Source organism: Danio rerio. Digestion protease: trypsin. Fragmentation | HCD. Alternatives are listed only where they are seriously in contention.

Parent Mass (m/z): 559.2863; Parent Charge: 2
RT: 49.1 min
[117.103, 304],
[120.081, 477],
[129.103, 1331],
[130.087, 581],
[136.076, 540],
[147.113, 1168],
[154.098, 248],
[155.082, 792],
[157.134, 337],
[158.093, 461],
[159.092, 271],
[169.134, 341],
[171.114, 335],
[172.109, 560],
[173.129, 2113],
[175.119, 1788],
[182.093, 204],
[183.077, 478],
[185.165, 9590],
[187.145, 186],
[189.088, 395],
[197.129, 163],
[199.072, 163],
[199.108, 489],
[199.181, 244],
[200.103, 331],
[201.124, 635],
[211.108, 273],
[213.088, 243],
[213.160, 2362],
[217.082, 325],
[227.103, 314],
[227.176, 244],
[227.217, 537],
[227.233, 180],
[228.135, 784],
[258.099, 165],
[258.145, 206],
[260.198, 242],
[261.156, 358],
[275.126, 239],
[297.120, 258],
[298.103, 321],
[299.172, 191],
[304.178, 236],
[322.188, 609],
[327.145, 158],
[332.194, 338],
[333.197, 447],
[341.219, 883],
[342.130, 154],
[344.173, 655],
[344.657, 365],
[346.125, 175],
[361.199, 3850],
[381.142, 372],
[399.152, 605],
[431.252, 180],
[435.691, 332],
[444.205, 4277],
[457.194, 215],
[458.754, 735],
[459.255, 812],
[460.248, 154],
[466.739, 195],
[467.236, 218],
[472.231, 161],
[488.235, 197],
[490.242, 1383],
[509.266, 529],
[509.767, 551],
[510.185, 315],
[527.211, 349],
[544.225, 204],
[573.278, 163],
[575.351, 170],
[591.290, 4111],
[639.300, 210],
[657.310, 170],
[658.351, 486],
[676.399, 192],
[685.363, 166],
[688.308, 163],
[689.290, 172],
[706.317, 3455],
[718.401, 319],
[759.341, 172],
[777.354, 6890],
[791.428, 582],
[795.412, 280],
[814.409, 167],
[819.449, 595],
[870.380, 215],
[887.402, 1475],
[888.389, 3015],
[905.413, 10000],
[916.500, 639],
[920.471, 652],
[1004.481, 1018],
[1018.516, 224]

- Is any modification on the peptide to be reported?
  No modifications to list.

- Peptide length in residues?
  9 residues.

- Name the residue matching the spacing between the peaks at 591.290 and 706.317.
  That is a gap of 115.027, so it matches aspartate (D) (residue mass 115.027).

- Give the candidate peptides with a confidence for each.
  * LVQADTEWR: 0.99

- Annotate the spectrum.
  y1 at 175.119 | y2 at 361.199 | y3 at 490.242 | y4 at 591.290 | y5 at 706.317 | y6 at 777.354 | y7 at 905.413 | y8 at 1004.481 | b2 at 213.160 | b3 at 341.219 | y1-NH3 at 158.093 | y2-NH3 at 344.173 | y3-H2O at 472.231 | y4-H2O at 573.278 | y5-H2O at 688.308 | y5-NH3 at 689.290 | y5-H2O++ at 344.657 | y6-H2O at 759.341 | y7-H2O at 887.402 | y7-NH3 at 888.389 | y7-H2O++ at 444.205 | a2 at 185.165 | int QA-CO at 172.109 | int DT-CO at 189.088 | int DT-H2O at 199.072 | int QA at 200.103 | int DT at 217.082 | int VQ at 228.135 | int VQA at 299.172 | int DTE at 346.125 | imm W at 159.092
Apparently also in the isolation window: TVPTEESIIK, charge 2, m/z 558.81; its peaks: y1 at 147.113 | b2 at 201.124 | y2 at 260.198 | b6 at 657.310 | y6 at 718.401 | y7 at 819.449 | y8 at 916.500